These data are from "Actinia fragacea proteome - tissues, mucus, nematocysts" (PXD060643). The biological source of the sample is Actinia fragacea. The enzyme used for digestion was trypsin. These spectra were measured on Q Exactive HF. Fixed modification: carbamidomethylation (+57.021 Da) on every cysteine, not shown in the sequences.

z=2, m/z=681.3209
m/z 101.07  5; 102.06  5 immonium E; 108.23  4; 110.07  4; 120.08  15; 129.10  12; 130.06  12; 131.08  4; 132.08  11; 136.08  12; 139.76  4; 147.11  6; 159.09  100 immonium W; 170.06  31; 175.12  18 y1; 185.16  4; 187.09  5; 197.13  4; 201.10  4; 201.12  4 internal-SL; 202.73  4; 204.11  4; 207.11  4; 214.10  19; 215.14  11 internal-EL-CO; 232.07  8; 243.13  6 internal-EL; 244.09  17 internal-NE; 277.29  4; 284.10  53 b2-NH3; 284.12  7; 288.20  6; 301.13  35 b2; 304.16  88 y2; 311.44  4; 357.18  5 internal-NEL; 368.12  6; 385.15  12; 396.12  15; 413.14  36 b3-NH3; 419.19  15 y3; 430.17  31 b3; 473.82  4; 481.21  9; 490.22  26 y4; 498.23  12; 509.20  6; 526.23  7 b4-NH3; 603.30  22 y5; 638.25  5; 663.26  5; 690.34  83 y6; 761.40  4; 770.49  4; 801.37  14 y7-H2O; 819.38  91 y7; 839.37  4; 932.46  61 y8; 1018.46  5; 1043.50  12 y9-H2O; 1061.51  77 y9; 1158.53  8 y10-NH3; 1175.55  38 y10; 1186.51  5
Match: WNELESLADER (prob. 99%)
PTMs: none
Formula: C58H88N16O22
Theoretical neutral mass: 1360.6259 Da
Mass error: +1.0 ppm
Explained intensity: 75%
Cleavages seen: 10 of 10
From protein: Spectrin alpha chain, non-erythrocytic 1-like (LOC116308157, A0A6P8J9G7)
Measured neutral mass: 1360.627 Da